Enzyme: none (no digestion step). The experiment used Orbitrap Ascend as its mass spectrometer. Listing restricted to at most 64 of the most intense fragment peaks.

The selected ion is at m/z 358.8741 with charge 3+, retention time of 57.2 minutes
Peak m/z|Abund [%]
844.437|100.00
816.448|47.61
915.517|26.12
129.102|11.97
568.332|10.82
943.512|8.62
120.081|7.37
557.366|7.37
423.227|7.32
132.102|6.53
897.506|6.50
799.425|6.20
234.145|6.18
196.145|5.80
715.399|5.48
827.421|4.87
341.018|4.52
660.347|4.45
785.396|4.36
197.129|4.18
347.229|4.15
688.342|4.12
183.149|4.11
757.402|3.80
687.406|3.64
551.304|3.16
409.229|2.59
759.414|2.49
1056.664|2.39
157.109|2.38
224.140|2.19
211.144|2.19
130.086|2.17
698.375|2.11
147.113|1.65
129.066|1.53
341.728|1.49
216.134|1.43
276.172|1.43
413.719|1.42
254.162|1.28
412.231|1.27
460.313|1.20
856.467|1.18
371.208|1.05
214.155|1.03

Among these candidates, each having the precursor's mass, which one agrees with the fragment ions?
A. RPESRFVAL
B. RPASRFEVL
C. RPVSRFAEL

Choice B (RPASRFEVL).

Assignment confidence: near certain, 99%
Peaks accounted for: 132.102 (y1); 254.162 (b2); 412.231 (b4); 568.332 (b5); 715.399 (b6); 844.437 (b7); 943.512 (b8); 551.304 (b5-NH3); 698.375 (b6-NH3); 827.421 (b7-NH3); 413.719 (b7-H2O^2); 687.406 (a6); 816.448 (a7); 915.517 (a8); 688.342 (internal PASRFE); 120.081 (imm. F)